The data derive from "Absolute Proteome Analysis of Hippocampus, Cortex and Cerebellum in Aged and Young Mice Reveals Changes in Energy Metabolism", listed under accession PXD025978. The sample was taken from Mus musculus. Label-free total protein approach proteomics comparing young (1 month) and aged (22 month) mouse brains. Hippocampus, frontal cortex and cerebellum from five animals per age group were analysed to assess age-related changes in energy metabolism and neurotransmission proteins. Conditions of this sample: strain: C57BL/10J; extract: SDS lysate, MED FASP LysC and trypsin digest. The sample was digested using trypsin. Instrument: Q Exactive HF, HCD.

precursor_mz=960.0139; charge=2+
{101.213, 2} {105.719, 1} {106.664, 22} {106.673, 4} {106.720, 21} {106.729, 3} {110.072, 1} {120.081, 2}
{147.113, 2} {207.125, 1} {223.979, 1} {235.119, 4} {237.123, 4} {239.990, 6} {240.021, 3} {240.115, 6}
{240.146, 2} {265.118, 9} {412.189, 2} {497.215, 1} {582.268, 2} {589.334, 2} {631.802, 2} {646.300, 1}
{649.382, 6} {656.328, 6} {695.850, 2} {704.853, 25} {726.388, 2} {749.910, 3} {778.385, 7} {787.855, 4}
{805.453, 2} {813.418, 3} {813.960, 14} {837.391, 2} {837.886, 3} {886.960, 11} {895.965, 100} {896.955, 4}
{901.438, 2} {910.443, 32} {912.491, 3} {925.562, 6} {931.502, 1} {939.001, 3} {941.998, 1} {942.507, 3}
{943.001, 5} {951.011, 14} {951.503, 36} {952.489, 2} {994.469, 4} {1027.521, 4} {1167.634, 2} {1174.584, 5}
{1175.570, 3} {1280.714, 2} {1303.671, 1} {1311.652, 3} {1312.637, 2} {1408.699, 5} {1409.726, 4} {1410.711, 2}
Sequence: YESLELCRPVLQQGRK
Reliability: 90%
Modified residues: none | Explained intensity: 24% | Bond coverage: 5 of 15 | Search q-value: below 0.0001 | Residues whose order the peaks leave open: Y1-E2, S3-E5, L6-R8, P9-L11, Q12-R15
Fragment ions: 951.503 = p-NH3++; 951.011 = p-H2O++; 813.960 = y14++; 886.960 = b15++; 265.118 = a2; 649.382 = y11++; 925.562 = y8; 994.469 = b8; 805.453 = y14-NH3++; 1167.634 = y10-NH3; 147.113 = y1; 1303.671 = b11